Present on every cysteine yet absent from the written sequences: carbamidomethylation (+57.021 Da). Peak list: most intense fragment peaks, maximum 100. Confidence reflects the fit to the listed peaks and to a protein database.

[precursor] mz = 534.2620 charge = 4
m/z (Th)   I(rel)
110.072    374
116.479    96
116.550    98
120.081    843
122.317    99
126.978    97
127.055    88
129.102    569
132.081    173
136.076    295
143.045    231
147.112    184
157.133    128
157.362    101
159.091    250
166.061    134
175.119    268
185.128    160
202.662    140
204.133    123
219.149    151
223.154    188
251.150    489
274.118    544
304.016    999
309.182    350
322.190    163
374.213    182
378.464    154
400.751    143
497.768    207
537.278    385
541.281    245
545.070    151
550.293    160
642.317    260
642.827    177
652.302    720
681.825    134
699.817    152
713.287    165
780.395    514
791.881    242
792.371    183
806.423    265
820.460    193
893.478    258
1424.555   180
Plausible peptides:
* DWLHALDSDSTLKDYAQR, 99%
Formula: C93H140N26O32 | Theoretical neutral mass: 2133.0127 Da | Precursor error: +2.9 ppm | Intensity explained: 39% | Bonds covered: 11 of 17 | From protein: Glycolate oxidase iron-sulfur subunit (HCBAA847_0152, A0AAI8QFZ0) | Species: Helicobacter cinaedi
Annotation:
y5	652.302
a2	274.118
y6	780.395
y4	537.278
immonium H	110.072
immonium Y	136.076
y1	175.119
y11²⁺	642.317
y7	893.478
immonium W	159.091
y9²⁺	541.281
y14²⁺	791.881
y8²⁺	497.768
y3	374.213
y12²⁺	699.817

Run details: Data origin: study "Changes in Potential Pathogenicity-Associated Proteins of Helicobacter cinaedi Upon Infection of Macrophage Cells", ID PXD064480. The sample was sourced from Helicobacter cinaedi CCUG 18818 = ATCC BAA-847. The sample: strain: ATCC BAA-847. Digest: trypsin. The instrument was Q Exactive HF.